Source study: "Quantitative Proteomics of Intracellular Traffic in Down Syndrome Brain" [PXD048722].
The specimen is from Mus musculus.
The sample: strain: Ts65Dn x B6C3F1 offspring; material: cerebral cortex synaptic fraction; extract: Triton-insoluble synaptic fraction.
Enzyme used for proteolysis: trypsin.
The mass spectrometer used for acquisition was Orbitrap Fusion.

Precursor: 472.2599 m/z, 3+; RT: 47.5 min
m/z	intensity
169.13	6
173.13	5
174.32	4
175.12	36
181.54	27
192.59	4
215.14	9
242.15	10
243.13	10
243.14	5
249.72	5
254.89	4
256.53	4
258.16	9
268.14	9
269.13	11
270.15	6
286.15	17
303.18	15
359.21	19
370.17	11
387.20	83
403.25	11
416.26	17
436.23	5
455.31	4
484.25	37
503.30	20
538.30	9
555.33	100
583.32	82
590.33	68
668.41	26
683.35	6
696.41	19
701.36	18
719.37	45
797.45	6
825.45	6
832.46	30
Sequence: RTEPVLESSLQR
Assignment confidence: 99%
Modifications: none; Elemental formula: C59H103N19O21; Cleavages seen: 10 of 11; From protein: Traf2 and NCK-interacting protein kinase (Tnik, P83510); Protein positions: 684-695; Neutral mass: 1413.758 Da
Peak identities:
175.12,y1
215.14,int. LE-CO
242.15,int. LQ
243.13,int. LE
243.14,y4-H2O²⁺
258.16,b2
286.15,y2-NH3
303.18,y2
359.21,a3
370.17,b3-NH3
387.20,b3
416.26,y3
484.25,b4
503.30,y4
555.33,a5
583.32,b5
590.33,y5
668.41,a6
696.41,b6
701.36,y6-H2O
719.37,y6
797.45,a7
825.45,b7
832.46,y7